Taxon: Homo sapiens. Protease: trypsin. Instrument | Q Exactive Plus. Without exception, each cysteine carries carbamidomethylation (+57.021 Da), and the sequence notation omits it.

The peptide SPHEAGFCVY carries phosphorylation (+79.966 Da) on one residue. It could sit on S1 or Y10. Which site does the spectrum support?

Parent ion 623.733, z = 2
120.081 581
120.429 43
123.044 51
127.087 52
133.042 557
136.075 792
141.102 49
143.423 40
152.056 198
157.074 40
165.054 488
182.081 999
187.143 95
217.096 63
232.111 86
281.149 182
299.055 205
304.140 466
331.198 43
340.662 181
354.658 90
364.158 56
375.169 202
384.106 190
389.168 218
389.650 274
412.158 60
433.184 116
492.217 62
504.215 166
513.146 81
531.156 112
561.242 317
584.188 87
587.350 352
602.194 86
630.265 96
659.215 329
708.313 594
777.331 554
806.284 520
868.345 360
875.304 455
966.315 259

ion(s): y1+ at 182.081, b6+ at 659.215 and b7+ at 806.284 | fits: S1 | does not fit: Y10. S(+79.97)PHEAGFCVY, with S1 as the site.

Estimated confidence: very high, 99%
Ion assignments: 182.081 y1+, 281.149 y2+, 531.156 b4+, 602.194 b5+, 659.215 b6+, 806.284 b7+, 966.315 b8+, 304.140 b3-H3PO4+, 384.106 b3-H2O+, 433.184 b4-H3PO4+, 513.146 b4-H2O+, 504.215 b5-H3PO4+, 584.188 b5-H2O+, 561.242 b6-H3PO4+, 708.313 b7-H3PO4+, 354.658 b7-H3PO4++, 868.345 b8-H3PO4+, 364.158 internal-PHE, 492.217 internal-PHEAG, 120.081 immonium F, 133.042 immonium C(cam), 136.075 immonium Y